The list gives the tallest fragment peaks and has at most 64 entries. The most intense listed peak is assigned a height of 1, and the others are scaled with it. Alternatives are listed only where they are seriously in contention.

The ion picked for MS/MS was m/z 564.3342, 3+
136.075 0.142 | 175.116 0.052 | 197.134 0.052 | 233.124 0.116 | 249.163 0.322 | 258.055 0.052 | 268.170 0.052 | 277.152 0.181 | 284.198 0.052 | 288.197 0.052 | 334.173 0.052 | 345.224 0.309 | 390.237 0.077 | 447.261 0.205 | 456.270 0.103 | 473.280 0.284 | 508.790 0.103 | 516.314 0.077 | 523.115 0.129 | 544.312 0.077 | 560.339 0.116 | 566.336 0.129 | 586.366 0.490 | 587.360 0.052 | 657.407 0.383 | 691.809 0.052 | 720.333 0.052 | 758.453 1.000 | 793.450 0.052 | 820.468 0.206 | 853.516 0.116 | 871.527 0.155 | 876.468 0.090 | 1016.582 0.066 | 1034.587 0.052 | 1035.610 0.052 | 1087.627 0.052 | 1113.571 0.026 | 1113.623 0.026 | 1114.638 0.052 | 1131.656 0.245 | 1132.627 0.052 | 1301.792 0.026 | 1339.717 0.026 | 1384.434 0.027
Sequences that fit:
1. LYLGLPYLTAIQGLR, confident, 99%
Modifications: none; Precursor mass error: -0.6 ppm; Backbone bonds with an ion: 12 of 14; Measured neutral mass: 1689.981 Da; Residues the ladder does not order: L1-Y2, G13-L14
Peak assignments:
- imm(Y), 136.075
- y1, 175.116
- a2, 249.163
- b2, 277.152
- LGL internal, 284.198
- YLG internal, 334.173
- y3, 345.224
- b3, 390.237
- b4, 447.261
- y4, 473.280
- y9-H2O++, 508.790
- b5, 560.339
- y10++, 566.336
- y5, 586.366
- b6, 657.407
- y7, 758.453
- b7, 820.468
- y8-H2O, 853.516
- y8, 871.527
- b9-H2O, 1016.582
- b9, 1034.587
- b10-H2O, 1087.627
- y10-H2O, 1113.623
- y10-NH3, 1114.638
- y10, 1131.656

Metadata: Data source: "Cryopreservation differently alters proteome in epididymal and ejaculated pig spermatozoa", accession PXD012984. Origin (species): Sus scrofa domesticus. Experimental condition: material: spermatozoa. enzyme=trypsin. The spectra were recorded on TripleTOF 5600.